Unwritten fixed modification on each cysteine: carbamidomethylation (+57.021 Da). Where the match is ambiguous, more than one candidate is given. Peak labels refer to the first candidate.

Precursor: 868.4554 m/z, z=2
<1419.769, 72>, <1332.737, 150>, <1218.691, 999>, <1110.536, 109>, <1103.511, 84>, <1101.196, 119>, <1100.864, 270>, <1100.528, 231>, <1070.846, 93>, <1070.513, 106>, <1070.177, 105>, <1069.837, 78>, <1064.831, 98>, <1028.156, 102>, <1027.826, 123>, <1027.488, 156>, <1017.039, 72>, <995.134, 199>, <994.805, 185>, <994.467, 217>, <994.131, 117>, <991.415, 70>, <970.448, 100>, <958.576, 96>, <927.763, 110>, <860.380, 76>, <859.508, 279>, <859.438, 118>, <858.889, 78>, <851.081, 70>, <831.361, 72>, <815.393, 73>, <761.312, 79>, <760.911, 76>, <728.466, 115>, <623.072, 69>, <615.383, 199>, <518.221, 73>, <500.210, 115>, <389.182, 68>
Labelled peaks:
* 500.210 = b5-H2O
* 518.221 = b5
* 615.383 = y7
* 728.466 = y8
* 760.911 = y15++
* 761.312 = b7-NH3
* 859.508 = y9
* 860.380 = b8-NH3
* 958.576 = y10
* 991.415 = b9-NH3
* 1103.511 = b10-H2O
* 1218.691 = y12
* 1332.737 = y13
* 1419.769 = y14
Interpretation: TNTSNPYVMLGAGLVAK 99%
Modified residues: none
Elemental formula: C76H126N20O24S
Backbone bonds with an ion: 8 of 16
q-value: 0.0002
Protein match: Aconitate hydratase A (acnA, P63433)
Protein's organism: Staphylococcus aureus
Stretches of unproven order: T1-N2, P6-Y7, G11-K17

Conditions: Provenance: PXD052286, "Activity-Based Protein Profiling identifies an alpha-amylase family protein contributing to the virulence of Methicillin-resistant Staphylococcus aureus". In terms of species, the sample is from Staphylococcus aureus. Sample conditions: strain: USA300 JE2; material: cells; medium: tryptic soy agar with 100 mM MgCl2; time: 24 h growth; extract: streptavidin enrichment of probe-labelled proteins. Proteins were cut into peptides with trypsin. Run on LTQ Orbitrap, fragmented with CID.